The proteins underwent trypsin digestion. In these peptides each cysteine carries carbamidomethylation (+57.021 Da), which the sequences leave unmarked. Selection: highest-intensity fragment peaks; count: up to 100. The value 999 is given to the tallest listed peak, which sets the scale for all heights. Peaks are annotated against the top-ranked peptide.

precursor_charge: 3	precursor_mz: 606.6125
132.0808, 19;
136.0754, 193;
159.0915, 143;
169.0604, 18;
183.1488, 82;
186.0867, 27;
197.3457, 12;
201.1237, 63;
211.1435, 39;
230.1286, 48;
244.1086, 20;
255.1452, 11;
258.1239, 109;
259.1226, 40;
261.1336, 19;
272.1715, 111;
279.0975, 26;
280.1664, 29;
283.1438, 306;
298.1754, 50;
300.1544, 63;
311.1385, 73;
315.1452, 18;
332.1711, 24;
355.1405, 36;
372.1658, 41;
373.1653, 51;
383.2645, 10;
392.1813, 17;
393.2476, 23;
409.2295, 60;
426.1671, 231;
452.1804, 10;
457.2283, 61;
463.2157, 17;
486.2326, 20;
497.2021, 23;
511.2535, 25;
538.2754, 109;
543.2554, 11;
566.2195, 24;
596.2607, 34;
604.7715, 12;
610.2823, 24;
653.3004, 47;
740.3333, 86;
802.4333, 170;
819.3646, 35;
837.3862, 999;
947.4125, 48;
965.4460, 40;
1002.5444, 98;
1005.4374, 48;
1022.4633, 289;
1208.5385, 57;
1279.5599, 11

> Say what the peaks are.
| m/z | ion |
|---|---|
| 272.17 | y2 |
| 409.23 | y3 |
| 538.28 | y4 |
| 653.30 | y5 |
| 740.33 | y6 |
| 837.39 | y7 |
| 965.45 | y8 |
| 1022.46 | y9 |
| 1208.54 | y10 |
| 604.77 | y10++ |
| 1279.56 | y11 |
| 311.14 | b2 |
| 426.17 | b3 |
| 610.28 | b5 |
| 255.15 | y2-NH3 |
| 819.36 | y7-H2O |
| 1005.44 | y9-NH3 |
| 596.26 | y10-NH3++ |
| 283.14 | a2 |
| 186.09 | internal GQ |
| 230.13 | internal AW-CO |
| 244.11 | internal WG |
| 258.12 | internal AW |
| 279.10 | internal YD |
| 300.15 | internal DIA |
| 315.15 | internal AWG |
| 372.17 | internal WGQ |
| 392.18 | internal YDI |
| 463.22 | internal YDIA |
| 486.23 | internal DIAW |
| 566.22 | internal PSDEH |
| 136.08 | imm(Y) |
| 159.09 | imm(W) |

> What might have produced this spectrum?
FYDIAWGQPSDEHPR
ID confidence: near certain

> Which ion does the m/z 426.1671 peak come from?
m/z 426.1671 = b3; the first 3 residues (FYD), charge 1+.